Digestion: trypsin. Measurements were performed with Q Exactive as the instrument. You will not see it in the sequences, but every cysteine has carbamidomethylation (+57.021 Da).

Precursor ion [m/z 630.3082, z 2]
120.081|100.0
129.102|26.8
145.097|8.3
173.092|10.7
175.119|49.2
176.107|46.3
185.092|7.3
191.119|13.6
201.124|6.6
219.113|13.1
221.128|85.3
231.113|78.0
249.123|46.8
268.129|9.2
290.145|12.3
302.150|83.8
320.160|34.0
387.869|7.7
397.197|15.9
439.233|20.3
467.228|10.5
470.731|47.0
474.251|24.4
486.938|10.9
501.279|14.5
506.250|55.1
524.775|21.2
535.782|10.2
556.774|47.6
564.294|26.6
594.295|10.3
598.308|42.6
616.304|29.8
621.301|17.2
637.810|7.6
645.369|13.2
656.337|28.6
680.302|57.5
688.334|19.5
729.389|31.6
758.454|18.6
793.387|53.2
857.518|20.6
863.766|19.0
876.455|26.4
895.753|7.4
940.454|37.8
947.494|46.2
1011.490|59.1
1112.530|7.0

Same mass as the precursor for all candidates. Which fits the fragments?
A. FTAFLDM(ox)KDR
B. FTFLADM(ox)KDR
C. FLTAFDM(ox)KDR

Answer A: FTAFLDM(ox)KDR. Matched b and y ions stand at 14 for A, 8 for B and 5 for C.

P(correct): 99%
Explained peaks: 175.119 [y1+], 290.145 [y2+], 680.302 [y5+], 793.387 [y6+], 397.197 [y6++], 940.454 [y7+], 470.731 [y7++], 1011.490 [y8+], 506.250 [y8++], 1112.530 [y9+], 556.774 [y9++], 249.123 [b2+], 320.160 [b3+], 467.228 [b4+], 501.279 [y4-CH4SO+], 616.304 [y5-CH4SO+], 729.389 [y6-CH4SO+], 876.455 [y7-CH4SO+], 947.494 [y8-CH4SO+], 474.251 [y8-CH4SO++], 524.775 [y9-CH4SO++], 231.113 [b2-H2O+], 302.150 [b3-H2O+], 221.128 [a2+], 439.233 [a4+], 598.308 [precursor-CH4SO++], 621.301 [precursor-H2O++], 145.097 [int TA-CO], 173.092 [int TA], 191.119 [int AF-CO], 219.113 [int AF], 120.081 [imm. F]